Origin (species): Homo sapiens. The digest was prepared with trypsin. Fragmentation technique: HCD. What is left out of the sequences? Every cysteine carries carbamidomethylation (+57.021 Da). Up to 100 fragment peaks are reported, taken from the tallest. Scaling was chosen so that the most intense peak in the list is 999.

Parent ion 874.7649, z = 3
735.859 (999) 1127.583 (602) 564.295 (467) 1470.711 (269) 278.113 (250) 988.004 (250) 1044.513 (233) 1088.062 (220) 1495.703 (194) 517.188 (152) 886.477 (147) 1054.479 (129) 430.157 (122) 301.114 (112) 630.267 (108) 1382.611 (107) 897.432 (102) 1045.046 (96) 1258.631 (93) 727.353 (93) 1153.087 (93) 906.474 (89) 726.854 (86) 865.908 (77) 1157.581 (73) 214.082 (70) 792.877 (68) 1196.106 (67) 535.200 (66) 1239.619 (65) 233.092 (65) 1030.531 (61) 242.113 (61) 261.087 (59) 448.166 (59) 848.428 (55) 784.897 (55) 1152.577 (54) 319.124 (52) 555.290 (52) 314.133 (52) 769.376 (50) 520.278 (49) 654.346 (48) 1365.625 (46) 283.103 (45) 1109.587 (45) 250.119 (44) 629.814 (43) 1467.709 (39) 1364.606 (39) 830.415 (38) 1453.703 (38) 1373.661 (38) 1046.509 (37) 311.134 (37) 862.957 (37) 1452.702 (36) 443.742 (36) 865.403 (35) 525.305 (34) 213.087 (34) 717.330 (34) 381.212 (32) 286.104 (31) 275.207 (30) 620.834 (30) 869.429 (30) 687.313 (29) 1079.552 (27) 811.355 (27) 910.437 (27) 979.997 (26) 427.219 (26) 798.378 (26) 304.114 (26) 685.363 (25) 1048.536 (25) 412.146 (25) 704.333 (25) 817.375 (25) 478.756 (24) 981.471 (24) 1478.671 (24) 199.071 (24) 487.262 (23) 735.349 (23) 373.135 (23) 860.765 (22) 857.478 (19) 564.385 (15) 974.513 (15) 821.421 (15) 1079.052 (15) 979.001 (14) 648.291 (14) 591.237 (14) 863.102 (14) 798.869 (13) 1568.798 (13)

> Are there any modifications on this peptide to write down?
Yes, report carbamylation on the N-terminus.

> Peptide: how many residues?
25 residues long.

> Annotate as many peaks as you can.
- y3, 381.21
- y8, 886.48
- y8++, 443.74
- y9++, 487.26
- y10, 1030.53
- y11, 1127.58
- y11++, 564.30
- y12++, 620.83
- y16, 1568.80
- y17++, 862.96
- y18++, 906.47
- y19++, 988.00
- y21++, 1088.06
- y22++, 1152.58
- y23++, 1196.11
- y24++, 1239.62
- b3, 319.12
- b4, 448.17
- b5, 535.20
- b6, 648.29
- b7, 811.36
- b9, 1054.48
- b13, 1382.61
- b14, 1495.70
- y11-H2O++, 555.29
- y19-H2O++, 979.00
- y21-H2O++, 1079.05
- y21-NH3++, 1079.55
- b2-H2O, 214.08
- b3-H2O, 301.11
- b4-H2O, 430.16
- b5-H2O, 517.19
- b6-H2O, 630.27
- b13-H2O, 1364.61
- b14-NH3, 1478.67
- a14, 1467.71
- internal-PGS, 242.11
- internal-SSE-H2O, 286.10
- internal-SSE, 304.11
- y22++ iso1, 1153.09

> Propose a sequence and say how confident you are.
(+43.01)-TSSESIYSRPGSSIPGSPGHTIYAK (0.99)

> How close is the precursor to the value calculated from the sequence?
The expected m/z is 874.7647, making the error +0.3 ppm.

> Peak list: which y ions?
y3, y8, y9, y10, y11, y12, y16, y17, y18, y19, y21, y22, y23 and y24.

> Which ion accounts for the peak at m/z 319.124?
At m/z 319.124 the ion is b3, which denotes the first 3 residues (TSS), charge 1+.